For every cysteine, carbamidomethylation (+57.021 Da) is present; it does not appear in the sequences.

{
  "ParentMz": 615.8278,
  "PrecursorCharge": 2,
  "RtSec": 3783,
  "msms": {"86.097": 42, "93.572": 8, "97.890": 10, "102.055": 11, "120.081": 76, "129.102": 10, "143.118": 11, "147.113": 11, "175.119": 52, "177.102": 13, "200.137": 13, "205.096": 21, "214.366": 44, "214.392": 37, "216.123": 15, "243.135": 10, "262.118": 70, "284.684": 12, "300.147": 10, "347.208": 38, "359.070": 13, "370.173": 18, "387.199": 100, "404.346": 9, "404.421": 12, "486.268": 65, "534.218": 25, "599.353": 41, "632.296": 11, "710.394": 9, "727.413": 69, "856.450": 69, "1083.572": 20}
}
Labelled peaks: 86.097 imm L/I; 102.055 imm E; 120.081 imm F; 175.119 y1; 177.102 a2; 205.096 b2; 243.135 LE internal; 262.118 b3; 370.173 y3-17; 387.199 y3; 486.268 y4; 599.353 y5; 632.296 b6; 710.394 y6-17; 727.413 y6; 856.450 y7; 1083.572 y10
Possible peptides:
- FGGLEQIVPDR (near certain, 99%)
Molecular formula: C55H87N15O17
Cleavages seen: 9 of 10
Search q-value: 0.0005
Source protein: Meiotic activator RIM4 (RIM4, P38741)
Position in protein: 196-206

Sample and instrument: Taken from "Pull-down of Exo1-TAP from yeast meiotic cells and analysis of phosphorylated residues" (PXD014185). Organism of origin: Saccharomyces cerevisiae. Recorded for this sample: strain: VBD2070; material: meiotic cells; genotype: ndt80 deletion, Exo1-TAP, inducible CDC5; treatment: CDC5 induction; time: 8 h 15 min in meiosis (1 h 15 min after CDC5 induction); medium: sporulation medium; extract: Exo1-TAP pull-down, excised gel band. Digestion: trypsin. Instrument: Q Exactive HF-X, HCD.